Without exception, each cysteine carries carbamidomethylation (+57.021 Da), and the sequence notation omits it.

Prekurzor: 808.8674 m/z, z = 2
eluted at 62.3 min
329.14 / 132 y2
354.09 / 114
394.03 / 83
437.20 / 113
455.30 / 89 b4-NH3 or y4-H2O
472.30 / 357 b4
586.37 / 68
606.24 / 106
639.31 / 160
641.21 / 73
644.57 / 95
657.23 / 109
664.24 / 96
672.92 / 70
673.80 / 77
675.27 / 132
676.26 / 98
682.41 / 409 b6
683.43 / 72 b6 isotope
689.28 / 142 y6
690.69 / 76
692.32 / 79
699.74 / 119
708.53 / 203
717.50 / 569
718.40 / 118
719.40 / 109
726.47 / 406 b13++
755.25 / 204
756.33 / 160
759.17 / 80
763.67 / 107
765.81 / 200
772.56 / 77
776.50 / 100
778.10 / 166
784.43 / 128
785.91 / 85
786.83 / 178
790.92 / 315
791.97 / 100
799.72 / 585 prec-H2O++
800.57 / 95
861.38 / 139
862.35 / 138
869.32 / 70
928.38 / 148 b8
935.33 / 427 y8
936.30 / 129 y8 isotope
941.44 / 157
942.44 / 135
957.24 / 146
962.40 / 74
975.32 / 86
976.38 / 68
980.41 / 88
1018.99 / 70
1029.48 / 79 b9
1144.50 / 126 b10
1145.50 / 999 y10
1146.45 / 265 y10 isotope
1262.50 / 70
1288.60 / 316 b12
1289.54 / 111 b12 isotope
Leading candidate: KNTQPIMN(deam)TN(deam)GSYF 98%
PTMs: deamidation on N8 and deamidation on N10; Molecular formula: C70H105N17O25S; Theoretical neutral mass: 1615.7188 Da; Bonds covered: 7 of 13; Order not shown by the fragments: K1-Q4, P5-I6, M7-N8, G11-S12

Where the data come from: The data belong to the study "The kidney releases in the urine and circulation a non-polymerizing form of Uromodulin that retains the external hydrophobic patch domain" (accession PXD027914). Species of origin: Homo sapiens. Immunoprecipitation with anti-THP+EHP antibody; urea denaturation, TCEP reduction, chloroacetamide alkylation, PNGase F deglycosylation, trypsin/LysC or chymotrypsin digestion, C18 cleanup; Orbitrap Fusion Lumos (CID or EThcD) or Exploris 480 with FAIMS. Experimental condition: method: Orbitrap Fusion Lumos, chymotrypsin digest, CID. Digestion enzyme: chymotrypsin. Fragmentation | CID. Low-resolution MS/MS; allow 0.5 m/z on fragment masses.